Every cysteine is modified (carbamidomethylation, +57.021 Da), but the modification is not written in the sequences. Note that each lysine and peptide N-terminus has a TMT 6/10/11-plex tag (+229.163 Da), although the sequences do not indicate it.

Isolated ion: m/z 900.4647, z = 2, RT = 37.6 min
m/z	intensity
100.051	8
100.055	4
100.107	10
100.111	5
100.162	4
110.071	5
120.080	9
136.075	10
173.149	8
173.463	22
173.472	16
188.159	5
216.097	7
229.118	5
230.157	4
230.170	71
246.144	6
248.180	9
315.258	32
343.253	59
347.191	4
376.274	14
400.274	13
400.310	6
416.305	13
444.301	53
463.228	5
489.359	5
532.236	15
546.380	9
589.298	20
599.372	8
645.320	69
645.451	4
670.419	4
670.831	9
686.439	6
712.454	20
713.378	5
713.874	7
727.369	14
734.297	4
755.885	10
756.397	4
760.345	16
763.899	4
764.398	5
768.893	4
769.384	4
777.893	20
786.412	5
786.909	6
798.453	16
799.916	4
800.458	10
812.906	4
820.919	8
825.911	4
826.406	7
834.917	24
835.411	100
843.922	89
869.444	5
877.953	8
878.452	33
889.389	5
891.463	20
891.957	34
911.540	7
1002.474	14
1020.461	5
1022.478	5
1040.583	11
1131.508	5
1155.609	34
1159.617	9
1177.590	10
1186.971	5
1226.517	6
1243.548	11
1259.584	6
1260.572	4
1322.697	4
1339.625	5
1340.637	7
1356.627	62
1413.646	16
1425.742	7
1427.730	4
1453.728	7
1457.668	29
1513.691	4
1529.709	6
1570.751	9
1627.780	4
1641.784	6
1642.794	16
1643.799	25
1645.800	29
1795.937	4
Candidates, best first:
#1 LTPQEIEDYLTNL and a sodium ion in place of a proton (+21.982 Da), position not fixed by the fragments (high, 90%)
Protein: Proteasome subunit alpha type (CTHT_0013890, G0S1K1)
Residues: 271-283
Taxon: Chaetomium thermophilum
Precursor neutral mass: 1798.915 Da
Peak identities:
immonium Y: 136.08
y2-NH3: 229.12
intact tag: 230.17
y2: 246.14
a1: 315.26
b1: 343.25
y3: 347.19
a2: 416.31
b2: 444.30
internal PQEIED[Cation:Na]: 734.30
y6: 760.35
b5: 798.45
y7: 889.39
precursor-H2O++: 891.46
precursor-NH3++: 891.96
b6: 911.54
y8: 1002.47
b7: 1040.58
y9: 1131.51
b8: 1177.59
y10: 1259.58
b9: 1340.64
y11: 1356.63
a10: 1425.74
b10: 1453.73
y12: 1457.67

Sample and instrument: The sample analysed here came from Thermochaetoides thermophila. Conditions of this sample: strain: CGMCC 3.17990; material: mycelium; medium: CCM medium; time: 3 days growth; temperature: 30, 50 and 55 °C mixed in one TMT set; fraction: 15. Proteins were digested with trypsin. Acquired on Q Exactive Plus with HCD.